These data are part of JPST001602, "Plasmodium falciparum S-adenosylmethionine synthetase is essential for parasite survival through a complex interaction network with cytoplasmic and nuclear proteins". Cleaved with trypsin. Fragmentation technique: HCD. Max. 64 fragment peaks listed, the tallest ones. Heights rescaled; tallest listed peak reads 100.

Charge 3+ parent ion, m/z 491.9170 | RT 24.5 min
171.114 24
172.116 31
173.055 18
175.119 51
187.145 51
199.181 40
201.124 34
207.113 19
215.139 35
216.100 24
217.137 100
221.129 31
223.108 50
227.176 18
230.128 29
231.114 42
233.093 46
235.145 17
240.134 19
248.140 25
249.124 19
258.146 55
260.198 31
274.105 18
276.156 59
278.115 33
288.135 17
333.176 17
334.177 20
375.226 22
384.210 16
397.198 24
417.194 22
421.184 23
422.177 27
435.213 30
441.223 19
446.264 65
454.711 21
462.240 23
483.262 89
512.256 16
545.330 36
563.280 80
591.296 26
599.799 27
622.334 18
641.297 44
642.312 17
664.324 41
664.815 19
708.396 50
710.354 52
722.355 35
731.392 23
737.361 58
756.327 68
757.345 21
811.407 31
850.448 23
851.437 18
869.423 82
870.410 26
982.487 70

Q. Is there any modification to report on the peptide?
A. Negative.

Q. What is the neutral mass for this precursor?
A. Mass (neutral) 1472.729 Da, computed as (m/z − 1.00728) × 3.

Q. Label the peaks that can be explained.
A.
175.119	y(1)
441.223	y(3)
512.256	y(4)
641.297	y(5)
756.327	y(6)
869.423	y(7)
435.213	y(7)^2
982.487	y(8)
278.115	b(2)

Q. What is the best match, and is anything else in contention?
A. YNTIILDEAHER
Match confidence: firm, 99%
Alternative assignments: nothing close
Probably co-isolated: QFYVAVEK, charge 2, m/z 492.27; its peaks: y(2) 276.156, y(3) 375.226, y(4) 446.264, y(5) 545.330, y(6) 708.396